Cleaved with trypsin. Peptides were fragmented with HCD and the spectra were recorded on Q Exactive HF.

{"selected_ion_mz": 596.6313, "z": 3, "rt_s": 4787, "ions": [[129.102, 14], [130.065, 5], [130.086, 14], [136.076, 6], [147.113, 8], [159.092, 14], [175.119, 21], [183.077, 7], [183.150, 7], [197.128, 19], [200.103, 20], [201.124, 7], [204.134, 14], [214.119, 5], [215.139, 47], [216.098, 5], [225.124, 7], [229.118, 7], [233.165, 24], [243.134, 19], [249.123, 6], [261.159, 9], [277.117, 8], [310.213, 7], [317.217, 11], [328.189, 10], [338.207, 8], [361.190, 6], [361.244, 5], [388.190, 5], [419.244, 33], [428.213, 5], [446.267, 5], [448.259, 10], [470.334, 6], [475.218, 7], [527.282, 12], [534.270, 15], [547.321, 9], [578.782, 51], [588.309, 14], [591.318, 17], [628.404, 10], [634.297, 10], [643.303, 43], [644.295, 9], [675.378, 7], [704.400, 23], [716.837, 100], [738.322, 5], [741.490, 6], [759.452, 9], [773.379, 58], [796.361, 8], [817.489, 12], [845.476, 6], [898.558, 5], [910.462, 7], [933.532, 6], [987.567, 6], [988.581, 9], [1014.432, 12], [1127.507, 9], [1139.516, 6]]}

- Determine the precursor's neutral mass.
  A neutral mass of 1786.872 Da follows from (m/z − 1.00728) × 3.

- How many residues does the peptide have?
  Peptide length = 14 residues.

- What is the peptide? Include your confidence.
  ELIFEGFRFDDLMR
Reliability: almost certain, 99%

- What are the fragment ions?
  175.119 [y1]; 201.124 [internal DL-CO]; 215.139 [a2]; 225.124 [b2-H2O]; 229.118 [internal DL]; 233.165 [internal IF-CO]; 243.134 [b2]; 249.123 [internal FE-CO]; 261.159 [internal IF]; 277.117 [internal FE]; 338.207 [b3-H2O]; 419.244 [y3]; 534.270 [y4]; 578.782 [y9^2]; 634.297 [y10-H2O^2]; 643.303 [y10^2]; 716.837 [y11^2]; 773.379 [y12^2]; 796.361 [y6]

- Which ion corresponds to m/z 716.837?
  m/z 716.837, ion y11^2, the last 11 residues (FEGFRFDDLMR), charge 2+.

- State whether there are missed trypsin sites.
  The peptide has 1, after R8.